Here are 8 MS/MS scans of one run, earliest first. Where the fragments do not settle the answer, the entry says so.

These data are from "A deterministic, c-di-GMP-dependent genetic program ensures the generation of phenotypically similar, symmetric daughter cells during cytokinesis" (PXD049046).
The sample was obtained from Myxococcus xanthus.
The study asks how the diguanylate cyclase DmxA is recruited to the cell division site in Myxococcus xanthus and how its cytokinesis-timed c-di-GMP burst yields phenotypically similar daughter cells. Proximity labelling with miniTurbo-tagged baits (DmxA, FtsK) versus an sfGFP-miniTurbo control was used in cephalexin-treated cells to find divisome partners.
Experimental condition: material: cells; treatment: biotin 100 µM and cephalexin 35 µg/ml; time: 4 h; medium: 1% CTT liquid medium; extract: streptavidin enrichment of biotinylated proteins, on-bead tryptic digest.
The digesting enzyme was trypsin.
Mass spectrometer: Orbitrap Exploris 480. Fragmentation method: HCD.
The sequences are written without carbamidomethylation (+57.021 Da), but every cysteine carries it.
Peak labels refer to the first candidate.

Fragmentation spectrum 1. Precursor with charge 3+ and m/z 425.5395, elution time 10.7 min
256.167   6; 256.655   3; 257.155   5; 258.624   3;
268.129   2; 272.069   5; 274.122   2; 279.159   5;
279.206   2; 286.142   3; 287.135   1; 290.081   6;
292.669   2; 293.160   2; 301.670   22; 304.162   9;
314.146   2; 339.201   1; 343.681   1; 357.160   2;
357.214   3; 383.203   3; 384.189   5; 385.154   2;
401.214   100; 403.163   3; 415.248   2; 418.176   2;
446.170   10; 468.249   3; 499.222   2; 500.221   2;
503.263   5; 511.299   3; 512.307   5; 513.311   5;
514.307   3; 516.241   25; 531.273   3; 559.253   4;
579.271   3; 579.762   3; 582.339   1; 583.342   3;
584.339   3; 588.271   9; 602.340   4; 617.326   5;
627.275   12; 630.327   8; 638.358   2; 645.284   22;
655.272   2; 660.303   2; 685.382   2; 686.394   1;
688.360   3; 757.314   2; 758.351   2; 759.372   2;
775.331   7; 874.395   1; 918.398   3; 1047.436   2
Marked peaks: 304.16 (y2), 401.21 (y3), 516.24 (y4), 258.62 (y4^2), 645.28 (y5), 918.40 (y7), 1047.44 (y8), 588.27 (y9^2), 357.21 (b3), 630.33 (b5), 759.37 (b6), 874.40 (b7), 287.14 (y2-NH3), 383.20 (y3-H2O), 384.19 (y3-NH3), 627.28 (y5-H2O), 579.27 (y9-H2O^2), 579.76 (y9-NH3^2), 339.20 (b3-H2O), 500.22 (b4-NH3), 272.07 (internal-EC-H2O), 274.12 (internal-CI), 290.08 (internal-EC), 385.15 (internal-ECI-H2O), 403.16 (internal-ECI), 418.18 (internal-KEC)
Assignment: VKECIEDPER (confidence 99%)
Calculated monoisotopic mass: 1273.5973 Da

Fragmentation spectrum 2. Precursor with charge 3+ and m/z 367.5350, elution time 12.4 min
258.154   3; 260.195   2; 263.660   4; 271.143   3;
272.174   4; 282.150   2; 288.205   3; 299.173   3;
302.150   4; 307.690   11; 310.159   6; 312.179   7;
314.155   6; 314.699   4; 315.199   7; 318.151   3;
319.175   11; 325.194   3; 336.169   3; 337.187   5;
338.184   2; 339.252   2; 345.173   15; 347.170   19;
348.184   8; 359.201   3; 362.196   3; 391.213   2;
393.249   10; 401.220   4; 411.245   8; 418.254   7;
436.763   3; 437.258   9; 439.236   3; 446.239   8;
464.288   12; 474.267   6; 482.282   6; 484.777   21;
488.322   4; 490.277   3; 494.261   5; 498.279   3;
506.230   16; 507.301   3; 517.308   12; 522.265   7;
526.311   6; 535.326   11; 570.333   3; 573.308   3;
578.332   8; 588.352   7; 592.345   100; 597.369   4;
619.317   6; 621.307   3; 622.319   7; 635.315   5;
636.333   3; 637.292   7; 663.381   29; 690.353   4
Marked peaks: 312.18 (y2), 411.25 (y3), 482.28 (y4), 391.21 (b3), 506.23 (b4), 619.32 (b5), 310.16 (b5^2), 690.35 (b6), 578.33 (y5-NH3)
Assignment: RYADLAVHR (confidence 90%)
Calculated monoisotopic mass: 1099.5887 Da
Apparently also in the isolation window: AAGAAFVK, charge 2, m/z 367.71; its peaks: 393.25 (y3), 464.29 (y4), 535.33 (y5), 592.35 (y6), 663.38 (y7)

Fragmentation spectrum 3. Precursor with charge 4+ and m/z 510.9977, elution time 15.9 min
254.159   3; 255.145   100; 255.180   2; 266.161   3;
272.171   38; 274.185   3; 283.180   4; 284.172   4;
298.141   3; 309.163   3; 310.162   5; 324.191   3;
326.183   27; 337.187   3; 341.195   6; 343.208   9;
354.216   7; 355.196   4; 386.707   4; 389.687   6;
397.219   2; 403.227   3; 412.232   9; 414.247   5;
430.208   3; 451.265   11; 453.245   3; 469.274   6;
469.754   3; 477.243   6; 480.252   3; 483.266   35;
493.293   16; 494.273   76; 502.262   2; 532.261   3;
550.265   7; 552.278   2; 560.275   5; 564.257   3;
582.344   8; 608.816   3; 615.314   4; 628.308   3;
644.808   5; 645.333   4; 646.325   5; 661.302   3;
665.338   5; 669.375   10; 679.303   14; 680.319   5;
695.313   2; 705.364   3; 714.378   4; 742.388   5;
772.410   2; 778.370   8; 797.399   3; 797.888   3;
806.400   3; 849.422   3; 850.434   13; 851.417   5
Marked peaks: 284.17 (y2), 341.20 (y3), 412.23 (y4), 483.27 (y5), 582.34 (y6), 669.38 (y7), 628.31 (y12^2), 806.40 (y15^2), 266.16 (y2-H2O), 326.18 (y7-H2O^2), 797.40 (y15-H2O^2), 797.89 (y15-NH3^2), 298.14 (b3-H2O)
Assignment: EVSNQDIHSFSQSVAAGHK (confidence 90%)
Calculated monoisotopic mass: 2039.9661 Da

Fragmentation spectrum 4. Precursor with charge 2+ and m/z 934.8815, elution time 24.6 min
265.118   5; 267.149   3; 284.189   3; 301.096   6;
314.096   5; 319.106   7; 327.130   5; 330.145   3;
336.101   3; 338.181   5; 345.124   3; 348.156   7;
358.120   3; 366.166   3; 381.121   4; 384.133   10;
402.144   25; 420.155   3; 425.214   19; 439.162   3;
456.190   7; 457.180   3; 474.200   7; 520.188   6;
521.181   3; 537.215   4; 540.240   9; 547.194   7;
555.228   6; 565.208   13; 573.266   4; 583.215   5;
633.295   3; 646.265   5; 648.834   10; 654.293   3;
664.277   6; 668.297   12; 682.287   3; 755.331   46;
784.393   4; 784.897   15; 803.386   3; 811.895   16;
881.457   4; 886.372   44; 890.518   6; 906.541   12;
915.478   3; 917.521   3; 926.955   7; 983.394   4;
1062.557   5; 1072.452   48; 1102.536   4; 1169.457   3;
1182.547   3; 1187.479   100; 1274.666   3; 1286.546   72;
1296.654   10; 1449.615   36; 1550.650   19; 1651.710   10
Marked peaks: 338.18 (y2), 425.21 (y3), 540.24 (y4), 668.30 (y5), 755.33 (y6), 886.37 (y7), 1072.45 (y8), 1187.48 (y9), 1286.55 (y10), 1449.62 (y11), 1550.65 (y12), 1651.71 (y13), 319.11 (b3), 420.16 (b4), 583.22 (b5), 682.29 (b6), 983.39 (b8), 1169.46 (y9-H2O), 301.10 (b3-H2O), 402.14 (b4-H2O), 565.21 (b5-H2O), 664.28 (b6-H2O), 654.29 (a6), 265.12 (internal-TY), 348.16 (internal-TTY-H2O), 366.17 (internal-TTY), 520.19 (internal-DWMS)
Assignment: GCTTYVDWMSQDSYR (confidence 99%)
Calculated monoisotopic mass: 1867.7505 Da | Protein match: 2Fe-2S iron-sulfur cluster binding domain-containing protein (HNV28_23970, A0A7Y4ILJ2)

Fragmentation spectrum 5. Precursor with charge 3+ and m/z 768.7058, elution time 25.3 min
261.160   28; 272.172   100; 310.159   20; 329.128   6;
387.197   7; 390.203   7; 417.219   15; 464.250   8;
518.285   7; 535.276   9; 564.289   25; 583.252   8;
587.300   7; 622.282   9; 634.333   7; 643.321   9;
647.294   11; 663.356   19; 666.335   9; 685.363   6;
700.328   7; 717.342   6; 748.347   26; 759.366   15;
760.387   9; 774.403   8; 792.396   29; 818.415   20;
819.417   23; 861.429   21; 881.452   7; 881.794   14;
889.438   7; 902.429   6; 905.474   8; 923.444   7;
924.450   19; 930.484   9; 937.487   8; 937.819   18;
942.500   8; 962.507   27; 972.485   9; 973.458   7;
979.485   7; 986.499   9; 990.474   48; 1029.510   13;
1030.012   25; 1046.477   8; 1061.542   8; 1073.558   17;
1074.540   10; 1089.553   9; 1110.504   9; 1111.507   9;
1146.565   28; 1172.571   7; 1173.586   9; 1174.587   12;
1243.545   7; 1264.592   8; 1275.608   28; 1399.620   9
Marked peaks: 417.22 (y4), 564.29 (y5), 663.36 (y6), 792.40 (y7), 905.47 (y8), 962.51 (y9), 979.49 (y19^2), 1030.01 (y20^2), 1243.55 (b12), 622.28 (b12^2), 1399.62 (b14), 700.33 (b14^2), 774.40 (y7-H2O), 329.13 (b3-H2O), 1110.50 (b11-H2O), 748.35 (b15-NH3^2), 1111.51 (b11-H2O M+1)
Assignment: NMTLSASHASQDVGIEVFGQGR (confidence 90%)
Calculated monoisotopic mass: 2303.0964 Da | Protein match: Lipoprotein (MXAN_2277, Q1DA25)

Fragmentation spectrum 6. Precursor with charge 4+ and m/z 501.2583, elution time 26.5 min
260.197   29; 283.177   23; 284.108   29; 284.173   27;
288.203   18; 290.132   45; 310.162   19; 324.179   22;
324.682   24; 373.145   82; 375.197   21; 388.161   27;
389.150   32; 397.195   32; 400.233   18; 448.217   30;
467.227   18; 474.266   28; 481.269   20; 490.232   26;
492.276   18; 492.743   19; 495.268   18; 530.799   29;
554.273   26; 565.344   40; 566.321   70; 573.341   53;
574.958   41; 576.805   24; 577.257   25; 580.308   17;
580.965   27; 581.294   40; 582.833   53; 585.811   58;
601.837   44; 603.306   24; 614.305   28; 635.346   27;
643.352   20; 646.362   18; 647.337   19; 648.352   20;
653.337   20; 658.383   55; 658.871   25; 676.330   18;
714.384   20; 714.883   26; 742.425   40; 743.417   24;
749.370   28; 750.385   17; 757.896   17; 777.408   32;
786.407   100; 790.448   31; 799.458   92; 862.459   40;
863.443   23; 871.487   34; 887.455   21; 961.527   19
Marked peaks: 284.17 (y2), 565.34 (y5), 283.18 (y5^2), 799.46 (y7), 400.23 (y7^2), 585.81 (y10^2), 635.35 (y11^2), 714.38 (y13^2), 757.90 (y14^2), 786.41 (y15^2), 576.81 (y10-H2O^2), 777.41 (y15-H2O^2), 388.16 (internal-WGSG), 714.88 (y13^2 M+1)
Assignment: IMWGSGTVFSHPHPALHK (confidence 90%)
Calculated monoisotopic mass: 2001.0043 Da

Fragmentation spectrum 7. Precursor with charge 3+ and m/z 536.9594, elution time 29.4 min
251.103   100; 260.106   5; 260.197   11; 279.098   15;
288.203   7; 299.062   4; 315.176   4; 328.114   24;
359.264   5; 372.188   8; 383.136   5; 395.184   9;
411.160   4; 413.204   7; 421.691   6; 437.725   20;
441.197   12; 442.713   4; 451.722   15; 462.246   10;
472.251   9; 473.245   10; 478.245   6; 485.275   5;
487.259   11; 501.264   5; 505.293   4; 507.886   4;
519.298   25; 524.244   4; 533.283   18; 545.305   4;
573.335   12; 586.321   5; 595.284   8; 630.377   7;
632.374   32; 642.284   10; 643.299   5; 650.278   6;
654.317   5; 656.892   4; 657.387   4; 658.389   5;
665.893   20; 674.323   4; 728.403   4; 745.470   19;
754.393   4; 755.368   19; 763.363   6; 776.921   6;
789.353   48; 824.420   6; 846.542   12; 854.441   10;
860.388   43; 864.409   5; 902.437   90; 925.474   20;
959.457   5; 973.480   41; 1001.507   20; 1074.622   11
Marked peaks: 260.20 (y2), 359.26 (y3), 519.30 (y4), 632.37 (y5), 745.47 (y6), 1074.62 (y9), 630.38 (y11^2), 665.89 (y12^2), 279.10 (b2), 650.28 (b6), 763.36 (b7), 864.41 (b8), 656.89 (y12-H2O^2), 251.10 (a2), 372.19 (internal-AGKD), 657.39 (y12-H2O^2 M+1)
Assignment: DYAGKDLTLICVLK (confidence 99%)
Calculated monoisotopic mass: 1607.8593 Da
Apparently also in the isolation window: SHADLAPYIDHTLLKPEAR, charge 4, m/z 537.54; its peaks: 411.16 (b4), 472.25 (y4), 524.24 (b5), 595.28 (b6)

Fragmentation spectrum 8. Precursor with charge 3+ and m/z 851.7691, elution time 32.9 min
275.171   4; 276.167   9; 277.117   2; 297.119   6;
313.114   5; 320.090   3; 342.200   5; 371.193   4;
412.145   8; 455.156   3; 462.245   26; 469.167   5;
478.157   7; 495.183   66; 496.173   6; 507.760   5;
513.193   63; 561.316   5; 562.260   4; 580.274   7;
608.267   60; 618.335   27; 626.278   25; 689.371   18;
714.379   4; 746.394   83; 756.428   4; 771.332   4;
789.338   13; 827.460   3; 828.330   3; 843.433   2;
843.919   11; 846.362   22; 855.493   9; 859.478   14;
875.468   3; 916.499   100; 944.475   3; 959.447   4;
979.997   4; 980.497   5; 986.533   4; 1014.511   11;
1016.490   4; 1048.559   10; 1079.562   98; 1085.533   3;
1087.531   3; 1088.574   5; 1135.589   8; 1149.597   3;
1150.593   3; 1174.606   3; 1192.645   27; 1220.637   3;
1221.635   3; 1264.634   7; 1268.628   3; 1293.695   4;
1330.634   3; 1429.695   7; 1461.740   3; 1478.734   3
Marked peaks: 1014.51 (y9), 507.76 (y9^2), 1085.53 (y10), 1079.56 (b9), 1192.65 (b10), 714.38 (y6-NH3)
Assignment: MLLQVHDELLFEAPDAEVEQVK (confidence 60%)
Apparently also in the isolation window: DM[Oxidation]GYAYMPIADALAGK, charge 2, m/z 851.89; its peaks: 275.17 (y3), 320.09 (b3), 855.49 (y9), 986.53 (y10), 1149.60 (y11), 1220.64 (y12)